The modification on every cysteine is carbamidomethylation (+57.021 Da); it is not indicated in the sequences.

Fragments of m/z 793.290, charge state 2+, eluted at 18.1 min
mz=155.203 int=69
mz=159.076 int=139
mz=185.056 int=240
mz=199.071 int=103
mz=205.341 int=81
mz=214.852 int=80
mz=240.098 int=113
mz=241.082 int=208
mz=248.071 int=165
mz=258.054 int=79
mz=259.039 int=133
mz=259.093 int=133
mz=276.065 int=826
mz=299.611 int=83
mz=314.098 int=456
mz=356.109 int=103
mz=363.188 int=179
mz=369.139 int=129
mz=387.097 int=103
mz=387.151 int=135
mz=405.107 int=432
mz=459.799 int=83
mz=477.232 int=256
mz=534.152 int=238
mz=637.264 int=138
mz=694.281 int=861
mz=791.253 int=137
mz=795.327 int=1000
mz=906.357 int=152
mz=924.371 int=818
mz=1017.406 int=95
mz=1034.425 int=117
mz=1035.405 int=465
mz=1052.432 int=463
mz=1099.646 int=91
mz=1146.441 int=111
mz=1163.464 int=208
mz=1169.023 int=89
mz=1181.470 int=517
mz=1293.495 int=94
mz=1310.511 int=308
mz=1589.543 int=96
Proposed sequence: DCEEQETGCNSEK - confident
Share of listed intensity explained: 80%; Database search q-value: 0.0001; Precursor neutral mass: 1584.565 Da
Peak annotations: y(3) 363.188 | y(4) 477.232 | y(5) 637.264 | y(6) 694.281 | y(7) 795.327 | y(8) 924.371 | y(9) 1052.432 | y(10) 1181.470 | y(11) 1310.511 | b(2) 276.065 | b(3) 405.107 | b(4) 534.152 | b(6) 791.253 | y(8)-H2O 906.357 | y(9)-H2O 1034.425 | y(9)-NH3 1035.405 | y(10)-H2O 1163.464 | y(11)-NH3 1293.495 | b(2)-H2O 258.054 | b(3)-H2O 387.097 | a(2) 248.071 | TG internal 159.076 | EE-H2O internal 241.082 | EE internal 259.093 | EEQ-H2O internal 369.139 | EEQ internal 387.151

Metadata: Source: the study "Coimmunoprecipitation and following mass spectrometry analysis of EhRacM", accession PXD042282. Sample species: Entamoeba histolytica HM-1:IMSS. Peptides were generated by digestion with trypsin. Tandem mass spectra were obtained on Orbitrap Fusion Lumos.